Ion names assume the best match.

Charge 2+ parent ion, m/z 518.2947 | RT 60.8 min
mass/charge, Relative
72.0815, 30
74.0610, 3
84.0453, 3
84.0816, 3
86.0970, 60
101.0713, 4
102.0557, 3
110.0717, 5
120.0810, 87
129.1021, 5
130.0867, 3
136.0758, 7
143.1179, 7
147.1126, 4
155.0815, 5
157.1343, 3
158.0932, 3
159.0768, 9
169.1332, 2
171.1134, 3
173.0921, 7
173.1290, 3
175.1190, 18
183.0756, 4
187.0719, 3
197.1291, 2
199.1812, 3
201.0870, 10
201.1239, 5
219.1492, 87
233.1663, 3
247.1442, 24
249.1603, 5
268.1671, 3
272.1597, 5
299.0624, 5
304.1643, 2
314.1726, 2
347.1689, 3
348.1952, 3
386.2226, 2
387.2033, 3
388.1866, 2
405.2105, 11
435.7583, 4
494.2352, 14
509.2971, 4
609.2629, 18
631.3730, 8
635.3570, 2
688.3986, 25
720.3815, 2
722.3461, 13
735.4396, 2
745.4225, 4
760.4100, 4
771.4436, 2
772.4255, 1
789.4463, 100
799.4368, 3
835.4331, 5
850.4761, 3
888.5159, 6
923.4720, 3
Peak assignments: 175.1190 is y1, 304.1643 is y2, 688.3986 is y6, 789.4463 is y7, 888.5159 is y8, 247.1442 is b2, 348.1952 is b3, 405.2105 is b4, 158.0932 is y1-NH3, 388.1866 is y3-NH3, 771.4436 is y7-H2O, 772.4255 is y7-NH3, 386.2226 is y7-H2O^2, 435.7583 is y8-H2O^2, 387.2033 is b4-H2O, 219.1492 is a2, 143.1179 is int GL-CO, 159.0768 is int TG, 171.1134 is int GL, 173.1290 is int VT-CO, 201.1239 is int VT, 272.1597 is int TGL, 72.0815 is imm(V), 74.0610 is imm(T), 84.0453 is imm(E-H2O), 86.0970 is imm(L/I), 102.0557 is imm(E), 120.0810 is imm(F)
Proposed peptide: FVTGLITER
Probability correct: 0.99
Modifications: none; Monoisotopic mass: 1034.5760 Da; Precursor mass error: -1.2 ppm; Matched intensity: 74%; Bond coverage: 6 of 8; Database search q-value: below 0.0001; Source protein: Methylthioribose-1-phosphate isomerase (mtnA, A0A3G8M3E7); Neutral mass: 1034.575 Da; Order not shown by the fragments: L5-T7

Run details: In terms of species, the sample is from Methylocystis hydrogenophila. Recorded for this sample: strain: SC2; material: cells. The digest was prepared with trypsin. Recorded on Q Exactive.